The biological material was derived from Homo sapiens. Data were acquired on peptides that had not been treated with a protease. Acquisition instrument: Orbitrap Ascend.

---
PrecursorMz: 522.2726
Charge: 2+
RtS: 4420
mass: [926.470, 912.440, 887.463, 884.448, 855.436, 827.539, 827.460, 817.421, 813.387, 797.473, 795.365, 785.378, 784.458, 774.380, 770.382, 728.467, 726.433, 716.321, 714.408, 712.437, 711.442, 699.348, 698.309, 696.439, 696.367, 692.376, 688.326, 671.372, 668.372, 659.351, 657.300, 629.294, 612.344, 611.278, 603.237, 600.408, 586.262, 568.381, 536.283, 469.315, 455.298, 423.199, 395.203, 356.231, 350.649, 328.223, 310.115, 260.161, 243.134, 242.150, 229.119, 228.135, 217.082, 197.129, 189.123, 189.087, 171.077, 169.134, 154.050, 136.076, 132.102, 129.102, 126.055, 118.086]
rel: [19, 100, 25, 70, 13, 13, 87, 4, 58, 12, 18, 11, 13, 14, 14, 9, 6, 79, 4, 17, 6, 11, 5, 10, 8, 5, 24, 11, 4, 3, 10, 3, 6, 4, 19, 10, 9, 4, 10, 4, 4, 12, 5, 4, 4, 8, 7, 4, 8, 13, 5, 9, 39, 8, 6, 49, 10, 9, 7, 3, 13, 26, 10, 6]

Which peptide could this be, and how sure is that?
SEDDRLPVI
Confidence: almost certain, 99%

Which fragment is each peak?
y1 = 132.102; int. PV-CO = 169.134; a2 = 189.087; int. PV = 197.129; b2 = 217.082; y3 = 328.223; b5 = 603.237; a6 = 688.326; b6-H2O = 698.309; y6 = 712.437; b6 = 716.321; b7-H2O = 795.365; y7 = 827.460; a8 = 884.448; b8 = 912.440
Probable second peptide in the scan: SEVQKVLQI (2+, m/z 522.31): y2 = 260.161; y5 = 600.408; b6 = 671.372; y6 = 728.467; b7 = 784.458; y7 = 827.539